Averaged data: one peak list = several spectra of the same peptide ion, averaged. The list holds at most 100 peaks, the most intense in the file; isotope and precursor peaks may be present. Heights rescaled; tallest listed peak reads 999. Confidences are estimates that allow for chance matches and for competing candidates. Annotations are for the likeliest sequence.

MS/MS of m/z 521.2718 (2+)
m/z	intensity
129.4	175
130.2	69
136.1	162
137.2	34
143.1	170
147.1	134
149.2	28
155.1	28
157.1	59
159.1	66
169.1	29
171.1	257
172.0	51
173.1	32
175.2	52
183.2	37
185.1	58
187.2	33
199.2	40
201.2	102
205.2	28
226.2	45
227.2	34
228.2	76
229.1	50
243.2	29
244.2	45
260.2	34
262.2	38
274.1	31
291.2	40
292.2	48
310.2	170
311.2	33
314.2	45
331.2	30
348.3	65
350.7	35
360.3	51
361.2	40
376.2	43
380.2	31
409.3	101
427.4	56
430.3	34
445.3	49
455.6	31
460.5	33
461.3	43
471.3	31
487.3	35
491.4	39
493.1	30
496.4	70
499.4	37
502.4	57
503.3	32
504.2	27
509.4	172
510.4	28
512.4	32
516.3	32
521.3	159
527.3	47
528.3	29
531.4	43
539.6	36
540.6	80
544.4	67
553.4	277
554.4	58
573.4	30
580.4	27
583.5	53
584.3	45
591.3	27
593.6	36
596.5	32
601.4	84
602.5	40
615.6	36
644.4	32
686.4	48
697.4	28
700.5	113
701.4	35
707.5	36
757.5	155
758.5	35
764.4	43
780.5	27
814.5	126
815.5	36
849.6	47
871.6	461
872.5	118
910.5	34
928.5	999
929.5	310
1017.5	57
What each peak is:
147.1  y1
310.2  y2
409.3  y3
496.4  y4
553.4  y5
700.5  y6
757.5  y7
814.5  y8
871.6  y9
928.5  y10
171.1  b2
228.2  b3
292.2  y2-H2O
910.5  y10-H2O
471.3  b6-H2O
143.1  a2
136.1  imm Y
554.4  y5 iso1
701.4  y6 iso1
758.5  y7 iso1
815.5  y8 iso1
872.5  y9 iso1
929.5  y10 iso1
Ranking:
1) LGGGGFGSVYK, probability 99%
Molecular formula: C48H72N12O14 | Calculated mass: 1040.5291 Da | Explained intensity: 53%

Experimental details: The sample comes from Zea mays. The spectra were recorded with HCD fragmentation. Fragments were measured at unit resolution, so match them within 0.5 m/z.